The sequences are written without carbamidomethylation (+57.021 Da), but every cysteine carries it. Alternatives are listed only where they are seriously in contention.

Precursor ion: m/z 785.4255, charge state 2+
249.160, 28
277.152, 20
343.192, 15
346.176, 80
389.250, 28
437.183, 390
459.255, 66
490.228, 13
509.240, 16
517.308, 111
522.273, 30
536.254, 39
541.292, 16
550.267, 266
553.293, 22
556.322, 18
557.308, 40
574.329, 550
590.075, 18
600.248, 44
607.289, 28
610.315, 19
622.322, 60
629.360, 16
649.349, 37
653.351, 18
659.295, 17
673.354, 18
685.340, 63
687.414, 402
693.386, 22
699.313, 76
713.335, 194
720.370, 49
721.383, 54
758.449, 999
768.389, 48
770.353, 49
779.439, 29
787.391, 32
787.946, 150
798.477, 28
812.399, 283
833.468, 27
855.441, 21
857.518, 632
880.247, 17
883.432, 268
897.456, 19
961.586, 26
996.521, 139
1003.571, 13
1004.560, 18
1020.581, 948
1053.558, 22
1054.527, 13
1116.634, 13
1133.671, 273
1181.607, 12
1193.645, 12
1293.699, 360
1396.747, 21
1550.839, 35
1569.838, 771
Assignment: LYCIYVAIGQK[+86.0368]R (good)
Modified residues: hydroxyisobutyrylation on K11
Molecular formula: C72H116N18O19S
Theoretical neutral mass: 1568.8385 Da
Intensity explained: 86%
Bond coverage: 9 of 11
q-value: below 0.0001
Source protein: ATP synthase F(1) complex subunit alpha, mitochondrial (Atp5f1a, Q03265)
Protein positions: 242-253
Order taken from the database: L1-Y2, K11-R12
Assigned peaks:
249.160, 28 a2+
277.152, 20 b2+
343.192, 15 ?
346.176, 80 ?
389.250, 28 y2+
437.183, 390 b3+
459.255, 66 ?
490.228, 13 ?
509.240, 16 ?
517.308, 111 y3+
522.273, 30 a4+
536.254, 39 internal-CIYV
541.292, 16 ?
550.267, 266 b4+
553.293, 22 ?
556.322, 18 y4-H2O+
557.308, 40 y4-NH3+
574.329, 550 y4+
590.075, 18 ?
600.248, 44 internal-YCIY
607.289, 28 ?
610.315, 19 ?
622.322, 60 ?
629.360, 16 ?
649.349, 37 ?
653.351, 18 ?
659.295, 17 ?
673.354, 18 ?
685.340, 63 a5+
687.414, 402 y5+
693.386, 22 ?
699.313, 76 ?
713.335, 194 b5+
720.370, 49 y11-NH3++
721.383, 54 ?
758.449, 999 y6+
768.389, 48 ?
770.353, 49 ?
779.439, 29 ?
787.391, 32 ?
787.946, 150 ?
798.477, 28 ?
812.399, 283 b6+
833.468, 27 ?
855.441, 21 a7+
857.518, 632 y7+
880.247, 17 ?
883.432, 268 b7+
897.456, 19 ?
961.586, 26 ?
996.521, 139 b8+
1003.571, 13 ?
1004.560, 18 ?
1020.581, 948 y8+
1053.558, 22 ?
1054.527, 13 ?
1116.634, 13 y9-NH3+
1133.671, 273 y9+
1181.607, 12 b10+
1193.645, 12 ?
1293.699, 360 y10+
1396.747, 21 ?
1550.839, 35 ?
1569.838, 771 p+

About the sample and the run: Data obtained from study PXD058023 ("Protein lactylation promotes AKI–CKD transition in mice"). The sample was obtained from Mus musculus. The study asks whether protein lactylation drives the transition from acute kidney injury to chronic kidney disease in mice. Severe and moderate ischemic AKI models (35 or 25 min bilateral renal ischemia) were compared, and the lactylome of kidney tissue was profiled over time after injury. The sample: material: kidney. Digestion of the proteins employed trypsin. Instrument for these spectra: timsTOF Pro. The software merged each recognised isotope cluster into one peak at charge 1.